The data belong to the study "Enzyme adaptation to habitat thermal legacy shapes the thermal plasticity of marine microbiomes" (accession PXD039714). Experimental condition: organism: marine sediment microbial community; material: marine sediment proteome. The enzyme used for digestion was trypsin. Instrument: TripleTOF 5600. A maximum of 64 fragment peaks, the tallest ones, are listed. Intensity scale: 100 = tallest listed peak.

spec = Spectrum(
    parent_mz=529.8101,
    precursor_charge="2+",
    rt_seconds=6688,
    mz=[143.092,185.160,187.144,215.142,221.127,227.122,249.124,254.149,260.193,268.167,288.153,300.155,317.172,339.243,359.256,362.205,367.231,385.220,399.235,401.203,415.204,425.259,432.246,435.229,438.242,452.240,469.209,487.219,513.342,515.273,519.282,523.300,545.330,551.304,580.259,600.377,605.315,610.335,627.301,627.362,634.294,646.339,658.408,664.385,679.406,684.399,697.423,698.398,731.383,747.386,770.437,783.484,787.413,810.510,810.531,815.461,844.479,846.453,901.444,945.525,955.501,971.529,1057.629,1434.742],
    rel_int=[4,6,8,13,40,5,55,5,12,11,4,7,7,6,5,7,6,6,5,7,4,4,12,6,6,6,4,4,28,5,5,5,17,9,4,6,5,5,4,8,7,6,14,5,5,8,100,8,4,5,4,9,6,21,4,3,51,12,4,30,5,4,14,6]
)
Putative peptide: LTGELLGDLK
Match probability: 99%
Calculated monoisotopic mass: 1057.6019 Da; Explained intensity: 29%; Bond coverage: 7 of 9; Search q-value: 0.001; Observed mass: 1057.606 Da; Order not shown by the fragments: G3-E4, L9-K10
Peak assignments: 187.144: a2; 215.142: b2; 254.149: b3-18; 260.193: y2; 300.155: GEL internal; 385.220: y7-18^2; 401.203: b4; 432.246: y4; 545.330: y5; 627.362: b6; 658.408: y6; 684.399: b7; 770.437: y7-17; 844.479: y8; 945.525: y9